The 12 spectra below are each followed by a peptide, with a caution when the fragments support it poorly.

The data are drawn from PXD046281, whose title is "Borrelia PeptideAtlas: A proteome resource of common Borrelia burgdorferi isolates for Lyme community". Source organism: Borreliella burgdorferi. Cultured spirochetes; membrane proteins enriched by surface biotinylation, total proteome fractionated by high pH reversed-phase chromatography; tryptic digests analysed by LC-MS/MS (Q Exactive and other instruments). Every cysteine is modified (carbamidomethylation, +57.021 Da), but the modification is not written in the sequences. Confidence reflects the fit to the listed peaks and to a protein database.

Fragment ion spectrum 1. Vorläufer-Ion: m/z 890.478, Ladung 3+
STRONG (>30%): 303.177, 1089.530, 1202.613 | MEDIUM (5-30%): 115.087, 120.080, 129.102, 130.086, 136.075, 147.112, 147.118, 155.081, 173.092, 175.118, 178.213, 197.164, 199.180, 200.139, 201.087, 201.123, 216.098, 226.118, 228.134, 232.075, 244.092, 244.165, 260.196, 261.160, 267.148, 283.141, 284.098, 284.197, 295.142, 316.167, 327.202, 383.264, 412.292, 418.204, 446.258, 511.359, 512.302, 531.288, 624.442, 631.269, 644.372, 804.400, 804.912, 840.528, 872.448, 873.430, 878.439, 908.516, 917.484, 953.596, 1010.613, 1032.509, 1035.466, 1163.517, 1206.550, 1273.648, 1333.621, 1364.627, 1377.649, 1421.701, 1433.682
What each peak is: y1 +R 175.118, y2 +Q 303.177, y3 +D 418.204, y4 +I 531.288, y5 +L 644.372, y6 +C 804.400, y7 +L 917.484, y8 +D 1032.509, y9 +G 1089.530, y10 +I 1202.613, y11 +A 1273.648, y12 +C 1433.682, b4 412.292, b6 +LV 624.442, b9 +ESL 953.596, b10 +G 1010.613, int(GP) 155.081, int(SL) 201.123, int(DQ-CO) 216.098, int(PQ) 226.118, int(CA) 232.075, int(DQ) 244.092, int(GPQ) 283.141, int(GLL) 284.197, int(GLLV) 383.264
Sequence: IKGLLVESLGPQCAIGDLCLIDQR selected as M+1 [98%]
Elemental formula: C115H198N32O36S2
Share of listed intensity explained: 55%

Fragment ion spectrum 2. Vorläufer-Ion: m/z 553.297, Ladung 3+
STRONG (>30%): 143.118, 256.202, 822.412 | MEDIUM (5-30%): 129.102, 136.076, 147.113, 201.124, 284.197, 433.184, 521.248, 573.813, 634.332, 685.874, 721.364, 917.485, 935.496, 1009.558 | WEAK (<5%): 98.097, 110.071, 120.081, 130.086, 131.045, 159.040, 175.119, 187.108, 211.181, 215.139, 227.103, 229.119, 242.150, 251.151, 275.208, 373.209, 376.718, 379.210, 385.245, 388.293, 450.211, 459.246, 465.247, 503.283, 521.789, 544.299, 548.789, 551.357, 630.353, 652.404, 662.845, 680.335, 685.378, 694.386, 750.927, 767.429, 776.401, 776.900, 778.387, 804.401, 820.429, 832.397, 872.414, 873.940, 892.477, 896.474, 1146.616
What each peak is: y1 +K 147.113, y2 +K 275.208, y3 +L 388.293, y4 +Y 551.357, y5 +T 652.404, y6 +D 767.429, y7 +E 896.474, y8 +L 1009.558, y9 +H 1146.616, y9++ 573.813, y10++ +L 630.353, y11++ +Q 694.386, y12++ +I 750.927, y1-H2O 129.102, y1-NH3 130.086, y11-H2O++ 685.378, y11-NH3++ 685.874, imm. H 110.071, imm. Y 136.076
Sequence: [Acetyl]-DIQLHLEDTYLKK [99%]
Elemental formula: C75H120N18O24
Share of listed intensity explained: 19%

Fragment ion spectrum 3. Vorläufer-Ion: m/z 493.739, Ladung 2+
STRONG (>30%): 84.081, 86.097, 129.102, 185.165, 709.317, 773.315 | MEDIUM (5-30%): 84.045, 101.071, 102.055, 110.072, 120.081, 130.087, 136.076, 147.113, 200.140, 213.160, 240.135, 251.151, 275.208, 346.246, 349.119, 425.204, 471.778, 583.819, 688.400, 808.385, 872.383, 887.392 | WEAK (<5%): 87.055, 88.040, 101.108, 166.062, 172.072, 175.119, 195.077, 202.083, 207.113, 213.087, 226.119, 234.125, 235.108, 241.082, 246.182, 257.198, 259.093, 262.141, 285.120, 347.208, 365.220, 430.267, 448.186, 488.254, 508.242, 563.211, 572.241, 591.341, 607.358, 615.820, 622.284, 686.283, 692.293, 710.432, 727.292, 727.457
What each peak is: y1 +K 147.113, y2 +D 262.141, y3 +Y 425.204, y4 +M[Oxidation] 572.241, y5 +N 686.283, y6 +S 773.315, y7 +V 872.383, b2 +IV 213.160, y1-H2O 129.102, y1-NH3 130.087, y4-CH4SO 508.242, y5-CH4SO 622.284, y6-CH4SO 709.317, y7-CH4SO 808.385, a2 185.165, int(SNM[Oxidation]) 349.119, int(VSNM[Oxidation]) 448.186, imm. K-NH3 84.081, imm. L/I 86.097, imm. N 87.055, imm. D 88.040, imm. K 101.108, imm. Y 136.076
Sequence: IVSNM[Oxidation]YDK selected as M+1 [99%]
Elemental formula: C42H68N10O15S
Share of listed intensity explained: 69%

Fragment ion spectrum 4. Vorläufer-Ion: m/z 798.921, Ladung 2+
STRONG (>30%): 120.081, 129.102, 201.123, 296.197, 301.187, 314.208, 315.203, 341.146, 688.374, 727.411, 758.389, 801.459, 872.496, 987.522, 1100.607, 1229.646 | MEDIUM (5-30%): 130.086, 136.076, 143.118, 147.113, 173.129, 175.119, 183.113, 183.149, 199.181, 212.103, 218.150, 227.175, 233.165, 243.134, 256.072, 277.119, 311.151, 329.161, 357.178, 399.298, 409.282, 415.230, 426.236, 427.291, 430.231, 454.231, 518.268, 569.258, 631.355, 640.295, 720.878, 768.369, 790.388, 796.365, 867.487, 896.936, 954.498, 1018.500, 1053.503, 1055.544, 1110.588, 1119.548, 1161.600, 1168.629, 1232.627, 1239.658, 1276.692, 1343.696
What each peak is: y1 +R 175.119, y4 +TNQ 518.268, y5 +I 631.355, y6 +G 688.374, y7 +I 801.459, y8 +A 872.496, y9 +D 987.522, y10 +I 1100.607, y11 +E 1229.646, y12 +N 1343.696, y13++ +P 720.878, int(PNE) 341.146, int(NEI) 357.178, int(PNEI) 454.231, int(PNEID) 569.258, int(PNEIDA) 640.295
Sequence: [Acetyl]-LPNEIDAIGITNQR selected as M+1 [90%]
Elemental formula: C68H114N20O24
Share of listed intensity explained: 37%

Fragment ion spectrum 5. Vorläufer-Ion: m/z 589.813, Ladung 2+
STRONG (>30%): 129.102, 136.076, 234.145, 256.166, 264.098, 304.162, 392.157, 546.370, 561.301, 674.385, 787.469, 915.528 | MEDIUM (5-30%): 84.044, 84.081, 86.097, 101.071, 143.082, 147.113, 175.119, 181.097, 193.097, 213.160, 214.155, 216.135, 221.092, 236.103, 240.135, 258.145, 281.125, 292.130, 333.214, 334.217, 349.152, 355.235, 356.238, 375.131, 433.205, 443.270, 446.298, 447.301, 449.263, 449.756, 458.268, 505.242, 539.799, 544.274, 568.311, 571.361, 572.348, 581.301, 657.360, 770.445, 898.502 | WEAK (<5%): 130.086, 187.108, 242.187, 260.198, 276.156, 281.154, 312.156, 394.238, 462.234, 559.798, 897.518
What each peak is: y1 +R 175.119, y2 +E 304.162, y3 +E 433.205, y4 +K 561.301, y4++ 281.154, y5 +I 674.385, y6 +L 787.469, y6++ 394.238, y7 +Q 915.528, y7++ 458.268, y8++ +Y 539.799, y4-NH3 544.274, y5-NH3 657.360, y6-NH3 770.445, y7-H2O 897.518, y7-NH3 898.502, y7-H2O++ 449.263, y7-NH3++ 449.756, int(KE-H2O) 240.135, int(IK) 242.187, int(KE) 258.145, int(YQ) 292.130, int(QLI) 355.235, imm. E-H2O 84.044, imm. K-NH3 84.081, imm. L/I 86.097, imm. Q 101.071, imm. Y 136.076
Sequence: [Acetyl]-GYQLIKEER selected as M+1 [90%]
Elemental formula: C52H84N14O17
Share of listed intensity explained: 55%

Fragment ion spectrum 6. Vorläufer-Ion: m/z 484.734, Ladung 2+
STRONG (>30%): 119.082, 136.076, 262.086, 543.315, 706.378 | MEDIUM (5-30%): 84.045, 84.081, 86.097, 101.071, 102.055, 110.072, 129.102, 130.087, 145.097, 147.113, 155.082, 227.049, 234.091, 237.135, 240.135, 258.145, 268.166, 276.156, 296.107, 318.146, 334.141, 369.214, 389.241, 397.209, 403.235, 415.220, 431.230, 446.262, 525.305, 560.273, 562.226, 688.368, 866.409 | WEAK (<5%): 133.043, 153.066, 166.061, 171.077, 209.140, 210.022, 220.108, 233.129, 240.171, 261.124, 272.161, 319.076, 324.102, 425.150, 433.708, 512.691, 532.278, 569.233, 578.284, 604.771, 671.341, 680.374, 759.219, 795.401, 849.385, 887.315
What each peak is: y1 +K 147.113, y2 +E 276.156, y3 +L 389.241, y4 +G 446.262, y5 +P 543.315, y5++ 272.161, y6 +Y 706.378, y7 +C 866.409, y7++ 433.708, b2 +TC 262.086, b3 +Y 425.150, y1-H2O 129.102, y1-NH3 130.087, y2-H2O 258.145, y5-H2O 525.305, y6-H2O 688.368, y7-NH3 849.385, a2 234.091, int(PG) 155.082, int(YP-CO) 233.129, int(YP) 261.124, int(PGL) 268.166, int(CY-CO) 296.107, int(YPG) 318.146, int(CY) 324.102, int(PGLE) 397.209, int(YPGL) 431.230, imm. E-H2O 84.045, imm. K-NH3 84.081, imm. L/I 86.097, imm. E 102.055, imm. C(cam) 133.043, imm. Y 136.076
Sequence: TCYPGLEK selected as M+1 [99%]
Elemental formula: C42H66N10O14S
Share of listed intensity explained: 69%

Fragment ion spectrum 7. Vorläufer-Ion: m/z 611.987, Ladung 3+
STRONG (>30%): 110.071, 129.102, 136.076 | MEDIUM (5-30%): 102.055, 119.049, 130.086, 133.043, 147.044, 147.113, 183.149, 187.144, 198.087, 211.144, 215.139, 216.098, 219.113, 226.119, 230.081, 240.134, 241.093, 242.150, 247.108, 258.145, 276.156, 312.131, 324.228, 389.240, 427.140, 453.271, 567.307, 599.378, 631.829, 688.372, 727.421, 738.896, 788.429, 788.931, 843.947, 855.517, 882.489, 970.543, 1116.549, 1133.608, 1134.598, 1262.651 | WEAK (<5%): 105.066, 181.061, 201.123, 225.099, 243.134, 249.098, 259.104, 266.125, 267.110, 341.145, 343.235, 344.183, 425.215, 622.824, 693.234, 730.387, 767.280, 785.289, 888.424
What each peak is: y1 +K 147.113, y3 +PV 343.235, y6 +NRN 727.421, y7 +K 855.517, y8 +D 970.543, y9 +Y 1133.608, y9++ 567.307, y10 +E 1262.651, y10++ 631.829, y11++ +I 688.372, y12++ +T 738.896, y13++ +V 788.429, y1-H2O 129.102, y1-NH3 130.086, y10-H2O++ 622.824, y12-NH3++ 730.387, a1 102.055, int(TIE) 344.183, imm. Y 136.076, y13++ isotope 788.931, y9 isotope 1134.598
Sequence: [Acetyl]-SQVTIEYDKNRNPVK selected as M+1 [85%]; alternatively [Acetyl]-SQ[Deamidated]VTIEYDKNRNPVK [10%]
The extra dalton could be deamidation or an isotope peak.
Elemental formula: C79H129N23O27
Share of listed intensity explained: 47%

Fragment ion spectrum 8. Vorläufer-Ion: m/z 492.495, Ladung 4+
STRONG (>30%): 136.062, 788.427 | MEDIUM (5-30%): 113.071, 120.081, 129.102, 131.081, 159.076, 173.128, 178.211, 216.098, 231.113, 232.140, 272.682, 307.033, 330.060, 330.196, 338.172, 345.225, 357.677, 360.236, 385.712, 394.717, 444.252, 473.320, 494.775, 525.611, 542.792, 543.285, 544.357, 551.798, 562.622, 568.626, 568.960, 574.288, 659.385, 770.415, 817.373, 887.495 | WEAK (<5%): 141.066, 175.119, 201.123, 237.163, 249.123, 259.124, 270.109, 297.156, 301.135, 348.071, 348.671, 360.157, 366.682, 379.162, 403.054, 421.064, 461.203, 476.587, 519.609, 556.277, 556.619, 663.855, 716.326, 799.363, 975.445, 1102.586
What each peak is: none
Sequence: not identified

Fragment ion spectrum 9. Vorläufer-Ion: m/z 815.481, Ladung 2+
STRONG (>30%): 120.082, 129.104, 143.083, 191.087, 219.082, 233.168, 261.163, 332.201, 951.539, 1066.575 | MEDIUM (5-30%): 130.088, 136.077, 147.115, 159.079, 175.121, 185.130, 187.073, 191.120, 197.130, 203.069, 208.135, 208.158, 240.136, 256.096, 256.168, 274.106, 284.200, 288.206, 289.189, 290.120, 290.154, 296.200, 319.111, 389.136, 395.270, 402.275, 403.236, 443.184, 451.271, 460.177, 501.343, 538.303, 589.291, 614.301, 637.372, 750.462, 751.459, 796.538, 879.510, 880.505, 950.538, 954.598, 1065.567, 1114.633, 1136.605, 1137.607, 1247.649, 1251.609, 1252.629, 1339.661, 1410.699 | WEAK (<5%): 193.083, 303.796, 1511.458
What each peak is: y1 +K 147.115, y3 +AA 289.189, y4 +L 402.275, y5 +V 501.343, y8 +PVV 796.538, y10 +AS 954.598, y11 +C 1114.633, b2 +FI 261.163, b3 +A 332.201, b4 +A 403.236, y1-H2O 129.104, y1-NH3 130.088, a2 233.168, int(IAA) 256.168, int(VLA) 284.200, int(PVV) 296.200, int(CAS) 319.111, int(PVVV) 395.270, imm. F 120.082
Sequence: FIAAICASPVVVLAAK [99%]
Elemental formula: C76H128N18O19S
Share of listed intensity explained: 36%

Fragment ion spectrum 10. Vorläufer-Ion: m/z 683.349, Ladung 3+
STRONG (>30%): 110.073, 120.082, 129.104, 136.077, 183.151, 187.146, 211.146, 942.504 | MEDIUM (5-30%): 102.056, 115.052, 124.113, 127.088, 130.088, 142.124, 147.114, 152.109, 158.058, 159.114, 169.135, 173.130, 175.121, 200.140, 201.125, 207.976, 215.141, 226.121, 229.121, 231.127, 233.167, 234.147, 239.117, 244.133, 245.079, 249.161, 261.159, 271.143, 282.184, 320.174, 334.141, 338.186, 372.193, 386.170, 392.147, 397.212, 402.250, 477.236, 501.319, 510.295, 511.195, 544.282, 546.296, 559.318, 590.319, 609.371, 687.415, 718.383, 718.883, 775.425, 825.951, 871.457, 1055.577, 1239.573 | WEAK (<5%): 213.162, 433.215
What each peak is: y1 +K 147.114, y2 +S 234.147, y3 +Y 397.212, y4 +L 510.295, y5 +V 609.371, y7 +FD 871.457, y8 +A 942.504, y9 +L 1055.577, y1-H2O 129.104, y1-NH3 130.088, int(PLA) 282.184, int(AFD) 334.141, int(AFDV) 433.215, int(PLAFD) 544.282, imm. E 102.056, imm. F 120.082, imm. Y 136.077
Sequence: [Acetyl]-IECRLT[Phospho]PLAFDVLYSK selected as M+1 [99%]
Elemental formula: C90H144N21O29PS
Share of listed intensity explained: 35%

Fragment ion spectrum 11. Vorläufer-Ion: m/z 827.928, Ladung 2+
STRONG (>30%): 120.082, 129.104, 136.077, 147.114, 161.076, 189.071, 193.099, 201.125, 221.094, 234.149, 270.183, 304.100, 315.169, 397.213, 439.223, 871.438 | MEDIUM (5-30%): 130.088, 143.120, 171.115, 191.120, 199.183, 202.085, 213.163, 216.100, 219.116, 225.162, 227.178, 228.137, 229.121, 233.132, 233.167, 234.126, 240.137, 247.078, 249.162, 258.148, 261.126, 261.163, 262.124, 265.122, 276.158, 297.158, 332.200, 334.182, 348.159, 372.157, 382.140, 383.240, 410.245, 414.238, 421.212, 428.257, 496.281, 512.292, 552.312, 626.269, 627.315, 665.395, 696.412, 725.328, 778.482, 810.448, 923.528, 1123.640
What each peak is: y1 +K 147.114, y2 +S 234.149, y3 +Y 397.213, y4 +V 496.281, y7 +NSI 810.448, y8 +L 923.528, y10 +SI 1123.640, b2 +GM 189.071, b3 +D 304.100, y1-H2O 129.104, y1-NH3 130.088, a2 161.076, int(LNS-H2O) 297.158, int(LNS) 315.169, int(NSIV) 414.238, int(SILN) 428.257, imm. Y 136.077
Sequence: GMDLN[Deamidated]SILNSIVYSK [75%]; alternatively GMDLNSILNSIVYSK selected as M+1 [25%]
The extra dalton could be deamidation or an isotope peak.

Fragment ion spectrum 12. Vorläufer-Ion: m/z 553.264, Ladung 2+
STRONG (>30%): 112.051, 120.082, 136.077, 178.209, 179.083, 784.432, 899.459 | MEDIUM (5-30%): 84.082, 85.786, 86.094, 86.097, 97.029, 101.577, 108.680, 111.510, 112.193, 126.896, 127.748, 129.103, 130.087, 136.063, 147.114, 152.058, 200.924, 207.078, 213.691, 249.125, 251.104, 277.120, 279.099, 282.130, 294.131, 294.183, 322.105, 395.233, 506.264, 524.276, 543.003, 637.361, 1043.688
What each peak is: y1 +K 147.114, y2 +F 294.183, y3 +T 395.233, y4 +E 524.276, y5 +L 637.361, y6 +F 784.432, y7 +D 899.459, y1-H2O 129.103, y1-NH3 130.087, y4-H2O 506.264, int(TF) 249.125, imm. K-NH3 84.082, imm. L/I 86.097, imm. F 120.082, imm. Y 136.077
Sequence: [Acetyl]-YDFLETFK selected as M+1 [90%]
Elemental formula: C54H73N9O16
Share of listed intensity explained: 50%